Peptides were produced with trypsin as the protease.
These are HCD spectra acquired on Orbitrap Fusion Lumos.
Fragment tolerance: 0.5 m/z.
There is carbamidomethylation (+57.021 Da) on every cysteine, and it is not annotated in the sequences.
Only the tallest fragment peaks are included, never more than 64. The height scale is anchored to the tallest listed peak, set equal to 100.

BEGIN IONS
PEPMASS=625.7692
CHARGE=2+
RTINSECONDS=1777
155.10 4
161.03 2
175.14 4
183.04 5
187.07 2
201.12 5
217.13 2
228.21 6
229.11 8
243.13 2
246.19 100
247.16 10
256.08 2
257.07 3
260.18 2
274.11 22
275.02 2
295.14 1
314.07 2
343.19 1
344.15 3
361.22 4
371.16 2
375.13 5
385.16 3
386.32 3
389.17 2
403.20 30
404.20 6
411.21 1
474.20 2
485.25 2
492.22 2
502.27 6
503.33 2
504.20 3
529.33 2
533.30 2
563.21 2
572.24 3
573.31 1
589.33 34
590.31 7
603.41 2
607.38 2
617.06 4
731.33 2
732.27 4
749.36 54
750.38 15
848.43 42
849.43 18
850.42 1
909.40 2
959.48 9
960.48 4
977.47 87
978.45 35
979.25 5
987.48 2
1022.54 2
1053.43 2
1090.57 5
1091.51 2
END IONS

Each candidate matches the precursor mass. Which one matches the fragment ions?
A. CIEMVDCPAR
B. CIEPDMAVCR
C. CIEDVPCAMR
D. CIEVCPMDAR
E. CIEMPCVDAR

D = CIEVCPMDAR. Totals of matched b and y ions: 9 for A, 6 for B, 7 for C, 14 for D and 8 for E.

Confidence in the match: very strong, 99%
Peak labels: {"y1": 175.14, "y2-H2O": 228.21, "y2-NH3": 229.11, "y2 or a2": 246.19, "b2": 274.11, "y3-NH3": 344.15, "y3": 361.22, "b3-H2O": 385.16, "b3": 403.20, "b3 isotope": 404.20, "y4": 492.22, "b4": 502.27, "b4 isotope": 503.33, "y5-NH3": 572.24, "y5-NH3 isotope": 573.31, "y5": 589.33, "y5 isotope": 590.31, "y6-NH3": 732.27, "y6": 749.36, "y6 isotope": 750.38, "y7": 848.43, "y7 isotope": 849.43, "y8-H2O": 959.48, "y8": 977.47, "y8 isotope": 978.45, "b8-H2O": 987.48, "y9": 1090.57, "y9 isotope": 1091.51}